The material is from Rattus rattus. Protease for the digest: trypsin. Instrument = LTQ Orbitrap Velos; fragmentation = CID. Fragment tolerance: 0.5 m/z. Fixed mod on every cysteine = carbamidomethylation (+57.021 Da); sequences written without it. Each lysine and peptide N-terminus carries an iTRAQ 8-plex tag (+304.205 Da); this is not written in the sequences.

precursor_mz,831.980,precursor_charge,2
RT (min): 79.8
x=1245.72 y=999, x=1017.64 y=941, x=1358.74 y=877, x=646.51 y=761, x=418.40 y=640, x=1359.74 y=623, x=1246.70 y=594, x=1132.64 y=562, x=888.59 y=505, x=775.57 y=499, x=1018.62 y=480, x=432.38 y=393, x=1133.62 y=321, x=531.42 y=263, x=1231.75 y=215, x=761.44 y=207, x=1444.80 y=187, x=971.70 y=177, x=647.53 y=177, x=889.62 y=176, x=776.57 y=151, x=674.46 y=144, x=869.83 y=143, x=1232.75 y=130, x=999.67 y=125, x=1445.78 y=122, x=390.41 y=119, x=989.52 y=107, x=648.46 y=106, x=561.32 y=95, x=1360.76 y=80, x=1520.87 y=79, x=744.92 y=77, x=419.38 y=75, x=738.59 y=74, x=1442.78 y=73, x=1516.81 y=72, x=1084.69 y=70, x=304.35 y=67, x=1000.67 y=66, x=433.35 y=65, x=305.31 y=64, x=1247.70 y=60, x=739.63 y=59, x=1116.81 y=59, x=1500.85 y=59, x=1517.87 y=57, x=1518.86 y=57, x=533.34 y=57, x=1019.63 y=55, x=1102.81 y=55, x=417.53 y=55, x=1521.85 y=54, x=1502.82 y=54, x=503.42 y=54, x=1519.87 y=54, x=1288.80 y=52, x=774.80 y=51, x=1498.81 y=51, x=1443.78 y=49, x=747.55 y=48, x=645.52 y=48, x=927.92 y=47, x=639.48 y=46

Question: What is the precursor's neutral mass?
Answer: By the relation M = (m/z − 1.00728) × 2, M is 1661.945 Da.

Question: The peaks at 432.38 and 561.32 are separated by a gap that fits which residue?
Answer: The interval measures 128.94 and matches glutamate (E), residue mass 129.04.

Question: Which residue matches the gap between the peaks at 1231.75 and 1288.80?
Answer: The difference is 57.05, which corresponds to glycine (G), residue mass 57.02.

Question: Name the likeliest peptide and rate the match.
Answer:
1. LLDELTLEGVTR | 99%

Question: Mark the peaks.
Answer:
  390.41 a1+
  418.40 b1+
  419.38 b1+ isotope
  432.38 y4+
  433.35 y4+ isotope
  503.42 a2+
  531.42 b2+
  561.32 y5+
  646.51 b3+
  647.53 b3+ isotope
  674.46 y6+
  747.55 a4+
  775.57 b4+ or y7+
  888.59 y8+ or b5+
  971.70 b6-H2O+
  989.52 b6+
  999.67 y9-H2O+
  1017.64 y9+
  1018.62 y9+ isotope
  1084.69 b7-H2O+
  1102.81 b7+
  1132.64 y10+
  1133.62 y10+ isotope
  1231.75 b8+
  1232.75 b8+ isotope
  1245.72 y11+
  1246.70 y11+ isotope
  1288.80 b9+

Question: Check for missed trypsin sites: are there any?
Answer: Count: 0.

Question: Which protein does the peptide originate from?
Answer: NAD-dependent protein deacetylase sirtuin-2 (Sirt2, Q5RJQ4, Rattus norvegicus), residues 21 to 32.

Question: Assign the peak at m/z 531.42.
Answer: Peak m/z 531.42 -> b2+: the first 2 residues (LL), charge 1+.